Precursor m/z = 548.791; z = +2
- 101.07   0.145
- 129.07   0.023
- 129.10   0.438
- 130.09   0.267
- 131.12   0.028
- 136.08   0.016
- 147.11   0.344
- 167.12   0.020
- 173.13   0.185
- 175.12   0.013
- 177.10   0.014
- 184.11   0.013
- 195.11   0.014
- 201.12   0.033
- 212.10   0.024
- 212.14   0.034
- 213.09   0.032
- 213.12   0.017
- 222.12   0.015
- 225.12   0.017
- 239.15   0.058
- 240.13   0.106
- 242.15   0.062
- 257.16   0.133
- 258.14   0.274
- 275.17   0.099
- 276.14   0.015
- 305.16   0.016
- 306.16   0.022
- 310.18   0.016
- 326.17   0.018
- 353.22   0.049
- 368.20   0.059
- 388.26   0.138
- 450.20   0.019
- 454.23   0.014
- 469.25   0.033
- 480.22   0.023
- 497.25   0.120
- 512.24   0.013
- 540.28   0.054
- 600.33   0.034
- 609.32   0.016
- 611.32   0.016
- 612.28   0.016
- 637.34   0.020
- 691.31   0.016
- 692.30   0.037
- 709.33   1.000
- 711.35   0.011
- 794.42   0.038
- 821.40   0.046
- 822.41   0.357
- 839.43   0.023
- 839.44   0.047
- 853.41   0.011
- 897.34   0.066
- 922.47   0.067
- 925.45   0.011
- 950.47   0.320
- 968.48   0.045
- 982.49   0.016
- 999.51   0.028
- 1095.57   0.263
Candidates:
1. PNREPDIQK (near certain)
Modified residues: none
Molecular formula: C46H77N15O16
Monoisotopic mass: 1095.5673 Da
Matched intensity: 76%
Bonds covered: 7 of 8
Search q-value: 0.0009
Protein: Isoleucine--tRNA ligase (ileS, Q45477)
Residues: 21-29
Organism: Bacillus subtilis
Assigned peaks: 709.33 b6, 129.10 y1-H2O, 822.41 b7, 147.11 y1, 950.47 b8, 258.14 y2-NH3, 130.09 y1-NH3, 101.07 imm(Q), 388.26 y3, 257.16 y2-H2O, 497.25 b4, 275.17 y2, 922.47 a8, 242.15 internal IQ, 368.20 b3, 540.28 prec-NH3(2+), 794.42 a7, 692.30 b6-NH3, 600.33 y5, 469.25 a4, 213.09 internal PD, 999.51 y8, 212.10 b2, 480.22 b4-NH3, 691.31 b6-H2O, 982.49 y8-NH3, 454.23 internal PDIQ, 184.11 a2

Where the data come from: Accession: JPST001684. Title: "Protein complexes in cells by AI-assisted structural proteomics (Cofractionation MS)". Species sampled: Bacillus subtilis subsp. subtilis str. 168. Sample conditions: strain: 168. The proteins underwent trypsin digestion. Recorded on Q Exactive.